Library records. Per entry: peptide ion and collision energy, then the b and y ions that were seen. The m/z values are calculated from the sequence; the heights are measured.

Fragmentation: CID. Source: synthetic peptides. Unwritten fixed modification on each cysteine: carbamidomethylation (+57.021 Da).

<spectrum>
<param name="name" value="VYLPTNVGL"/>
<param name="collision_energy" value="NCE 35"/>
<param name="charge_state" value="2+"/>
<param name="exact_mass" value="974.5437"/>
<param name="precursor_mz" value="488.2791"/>
<mz>189.123 263.139 288.192 376.223 402.235 473.276 503.282 574.324 600.335 688.366 713.419 787.435 844.456 876.483</mz>
<h>19 28 9 62 11 14 8 7 100 14 7 37 37 1</h>
<annotation>"y2" "b2" "y3" "b3" "y4" "b4" "y5" "b5" "y6" "b6" "y7" "b7" "b8" "y8"</annotation>
</spectrum>

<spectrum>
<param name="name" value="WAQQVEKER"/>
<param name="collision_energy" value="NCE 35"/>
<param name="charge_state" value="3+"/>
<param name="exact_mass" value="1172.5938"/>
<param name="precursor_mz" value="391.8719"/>
<mz>175.119 216.632 258.124 281.153 304.162 330.687 394.717 432.257 435.727 458.746 494.265 500.248 514.241 561.299 613.309 660.367 742.352 788.426 870.447</mz>
<h>4 2 9 1 4 2 3 5 1 54 100 1 4 6 1 1 1 1 1</h>
<annotation>"y1" "y3^2" "b2" "y4^2" "y2" "y5^2" "y6^2" "y3" "b7^2" "y7^2" "y8^2" "b8^2" "b4" "y4" "b5" "y5" "b6" "y6" "b7"</annotation>
</spectrum>

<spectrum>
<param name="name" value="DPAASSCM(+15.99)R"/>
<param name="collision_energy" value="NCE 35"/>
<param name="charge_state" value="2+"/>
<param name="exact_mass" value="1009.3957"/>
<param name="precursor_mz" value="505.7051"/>
<mz>175.119 213.087 284.124 285.112 322.154 328.628 355.161 364.147 399.665 442.193 448.192 482.185 529.225 569.217 656.249 689.256 727.286 798.323 836.291 895.376</mz>
<h>3 7 19 5 3 5 29 2 8 15 52 24 4 19 100 2 24 8 2 1</h>
<annotation>"y1" "b2" "b3" "y4^2" "y2" "y5^2" "b4" "y6^2" "y7^2" "b5" "y8^2" "y3" "b6" "y4" "y5" "b7" "y6" "y7" "b8" "y8"</annotation>
</spectrum>

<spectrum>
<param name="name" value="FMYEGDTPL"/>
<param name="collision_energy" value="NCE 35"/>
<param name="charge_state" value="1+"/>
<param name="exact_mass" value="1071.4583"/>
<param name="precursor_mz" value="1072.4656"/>
<mz>330.202 442.180 445.229 502.251 571.222 628.244 631.293 743.271 794.357 844.318 925.397 941.371</mz>
<h>1 2 1 1 5 3 8 11 7 100 1 4</h>
<annotation>"y3" "b3" "y4" "y5" "b4" "b5" "y6" "b6" "y7" "b7" "y8" "b8"</annotation>
</spectrum>